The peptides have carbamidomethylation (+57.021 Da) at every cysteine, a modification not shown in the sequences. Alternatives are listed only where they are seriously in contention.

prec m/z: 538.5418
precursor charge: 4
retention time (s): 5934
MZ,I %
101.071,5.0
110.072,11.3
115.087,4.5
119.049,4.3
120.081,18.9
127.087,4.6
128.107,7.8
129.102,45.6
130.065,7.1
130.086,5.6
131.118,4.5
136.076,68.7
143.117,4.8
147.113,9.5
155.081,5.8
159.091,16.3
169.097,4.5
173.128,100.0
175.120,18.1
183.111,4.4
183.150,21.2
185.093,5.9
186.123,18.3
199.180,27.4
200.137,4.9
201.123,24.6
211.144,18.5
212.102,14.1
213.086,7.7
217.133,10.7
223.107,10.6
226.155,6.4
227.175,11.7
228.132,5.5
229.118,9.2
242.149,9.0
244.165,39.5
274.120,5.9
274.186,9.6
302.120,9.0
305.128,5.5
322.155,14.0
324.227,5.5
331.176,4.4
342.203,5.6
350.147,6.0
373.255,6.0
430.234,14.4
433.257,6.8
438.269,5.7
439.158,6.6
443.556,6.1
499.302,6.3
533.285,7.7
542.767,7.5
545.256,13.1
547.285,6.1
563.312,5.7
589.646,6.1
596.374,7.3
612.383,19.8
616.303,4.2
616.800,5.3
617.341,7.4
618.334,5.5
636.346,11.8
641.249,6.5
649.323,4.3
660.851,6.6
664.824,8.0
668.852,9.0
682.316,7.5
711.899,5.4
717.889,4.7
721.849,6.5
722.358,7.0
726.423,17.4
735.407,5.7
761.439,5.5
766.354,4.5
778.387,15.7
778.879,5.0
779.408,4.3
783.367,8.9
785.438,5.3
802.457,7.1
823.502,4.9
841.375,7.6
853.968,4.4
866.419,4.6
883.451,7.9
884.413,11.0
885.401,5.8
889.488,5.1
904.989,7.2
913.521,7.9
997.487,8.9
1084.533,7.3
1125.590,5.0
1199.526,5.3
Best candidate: SIGKPLLGGPFSLTTHN(deam)GEPK - confident
Intensity explained: 46%; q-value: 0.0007; From protein: Protein SCO1 homolog, mitochondrial (Sco1, Q5SUC9); Precursor neutral mass: 2150.138 Da
Assigned peaks: imm H = 110.072, imm F = 120.081, y1-H2O = 129.102, y1-NH3 = 130.086, y1 = 147.113, a2 = 173.128, b2-H2O = 183.111, b2 = 201.123, int. GGP = 212.102, y2-H2O = 226.155, int. LGG = 228.132, b5 2+ = 242.149, y2 = 244.165, int. PLL = 324.227, y4 = 430.234, int. PLLGG = 438.269, int. HN(deam)GE = 439.158, y12 3+ = 443.556, y10 2+ = 542.767, y5 = 545.256, b6 = 596.374, y11 2+ = 616.303, y11 2+ 13C = 616.800, y12 2+ = 664.824, y6 = 682.316, y14 2+ = 721.849, y14 2+ 13C = 722.358, b15-H2O 2+ = 726.423, b15 2+ = 735.407, y15 2+ = 778.387, y7 = 783.367, b9 = 823.502, y17 2+ = 883.451, y8 = 884.413, y9 = 997.487, y10 = 1084.533

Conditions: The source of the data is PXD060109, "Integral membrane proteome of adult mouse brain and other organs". The sample material stems from Mus musculus. The sample: genotype: wild type; material: spleen; extract: integral membrane fraction (carbonate-extracted); time: adult. Digestion enzyme: trypsin.